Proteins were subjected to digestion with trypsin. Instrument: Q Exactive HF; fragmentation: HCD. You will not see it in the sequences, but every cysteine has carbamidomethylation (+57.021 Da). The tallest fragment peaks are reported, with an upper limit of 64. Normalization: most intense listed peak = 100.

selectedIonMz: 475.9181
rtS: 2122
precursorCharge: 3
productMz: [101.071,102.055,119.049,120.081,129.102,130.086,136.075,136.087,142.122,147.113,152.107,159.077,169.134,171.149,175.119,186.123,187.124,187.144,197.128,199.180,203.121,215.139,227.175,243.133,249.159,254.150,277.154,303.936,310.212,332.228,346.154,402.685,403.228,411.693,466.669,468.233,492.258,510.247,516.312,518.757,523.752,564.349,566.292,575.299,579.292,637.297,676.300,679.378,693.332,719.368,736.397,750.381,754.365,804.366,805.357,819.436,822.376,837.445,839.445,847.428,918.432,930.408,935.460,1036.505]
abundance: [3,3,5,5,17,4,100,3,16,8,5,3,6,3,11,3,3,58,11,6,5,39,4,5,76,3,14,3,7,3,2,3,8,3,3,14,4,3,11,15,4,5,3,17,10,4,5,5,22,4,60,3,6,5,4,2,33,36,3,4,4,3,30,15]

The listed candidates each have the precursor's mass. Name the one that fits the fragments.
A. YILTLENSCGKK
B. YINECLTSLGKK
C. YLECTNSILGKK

Selected: A, YILTLENSCGKK. b and y ion matches: 13 for A, 4 for B and 4 for C.

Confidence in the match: 0.99
Assignments:
| m/z | ion |
|---|---|
| 102.06 | E immonium |
| 129.10 | y1-H2O |
| 130.09 | y1-NH3 |
| 136.08 | Y immonium |
| 147.11 | y1 |
| 186.12 | GK internal |
| 199.18 | IL-CO internal |
| 227.18 | IL internal |
| 243.13 | LE internal |
| 249.16 | a2 |
| 277.15 | b2 |
| 332.23 | y3 |
| 346.15 | CGK internal |
| 402.69 | y7-H2O++ |
| 411.69 | y7++ |
| 468.23 | y8++ |
| 492.26 | y4 |
| 510.25 | y9-NH3++ |
| 518.76 | y9++ |
| 566.29 | y10-H2O++ |
| 575.30 | y10++ |
| 579.29 | y5 |
| 676.30 | y6-NH3 |
| 693.33 | y6 |
| 804.37 | y7-H2O |
| 805.36 | y7-NH3 |
| 822.38 | y7 |
| 918.43 | y8-NH3 |
| 935.46 | y8 |
| 1036.51 | y9 |
Likely also present: ITGYIVER (2+, m/z 475.77): y1 175.12, b2 215.14, y3 403.23, y4 516.31, y5 679.38, y6 736.40, y7 837.45